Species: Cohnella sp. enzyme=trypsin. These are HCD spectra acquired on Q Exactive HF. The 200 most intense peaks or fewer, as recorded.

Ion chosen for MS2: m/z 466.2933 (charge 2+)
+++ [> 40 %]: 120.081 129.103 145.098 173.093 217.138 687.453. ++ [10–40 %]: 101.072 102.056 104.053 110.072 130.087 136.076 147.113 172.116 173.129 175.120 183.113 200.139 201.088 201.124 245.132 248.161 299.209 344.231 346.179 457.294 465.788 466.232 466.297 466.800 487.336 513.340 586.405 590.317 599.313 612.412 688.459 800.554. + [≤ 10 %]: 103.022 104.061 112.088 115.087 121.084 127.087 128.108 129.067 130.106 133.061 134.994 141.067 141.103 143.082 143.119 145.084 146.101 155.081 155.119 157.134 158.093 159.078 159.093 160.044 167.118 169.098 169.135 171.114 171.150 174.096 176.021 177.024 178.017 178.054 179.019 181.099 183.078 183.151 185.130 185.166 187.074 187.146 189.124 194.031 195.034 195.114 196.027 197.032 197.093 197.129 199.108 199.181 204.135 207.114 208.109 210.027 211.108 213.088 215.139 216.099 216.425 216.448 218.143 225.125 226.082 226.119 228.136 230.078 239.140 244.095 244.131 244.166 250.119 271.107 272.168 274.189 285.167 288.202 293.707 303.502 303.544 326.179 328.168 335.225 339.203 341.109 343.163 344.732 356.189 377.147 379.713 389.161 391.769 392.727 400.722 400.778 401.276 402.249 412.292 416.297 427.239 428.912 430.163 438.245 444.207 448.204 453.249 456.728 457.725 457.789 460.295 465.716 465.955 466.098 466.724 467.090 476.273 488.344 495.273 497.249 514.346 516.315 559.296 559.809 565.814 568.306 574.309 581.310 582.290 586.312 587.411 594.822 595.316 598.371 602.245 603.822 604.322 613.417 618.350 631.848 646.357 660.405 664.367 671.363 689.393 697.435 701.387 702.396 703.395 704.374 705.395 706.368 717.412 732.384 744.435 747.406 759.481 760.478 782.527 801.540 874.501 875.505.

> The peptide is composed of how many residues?
8 amino acid residues.

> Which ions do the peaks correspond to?
y1 +R (175.120), y3 +IK (416.297), y4 +A (487.336), y5 +V (586.405), y5++ (293.707), y6 +T (687.453), y6++ (344.231), b2 +ML (245.132), b3 +T (346.179), y1-NH3 (158.093), y6-H2O++ (335.225), y7-H2O (782.527), y7-H2O++ (391.769), b3-H2O (328.168), b4-H2O (427.239), a2 (217.138), internal VAIK (412.292), immonium M (104.053), immonium R-NH3 (112.088), a2 13C (218.143), y6++ 13C (344.732), y4 13C (488.344), y5 13C (587.411), y6 13C (688.459)

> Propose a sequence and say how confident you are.
MLTVAIKR
Match probability: 95%

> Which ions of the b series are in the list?
b2 and b3.

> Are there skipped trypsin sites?
1 found, after K7.

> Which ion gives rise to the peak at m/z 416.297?
m/z 416.297 = y3; the last 3 residues (IKR), charge 1+.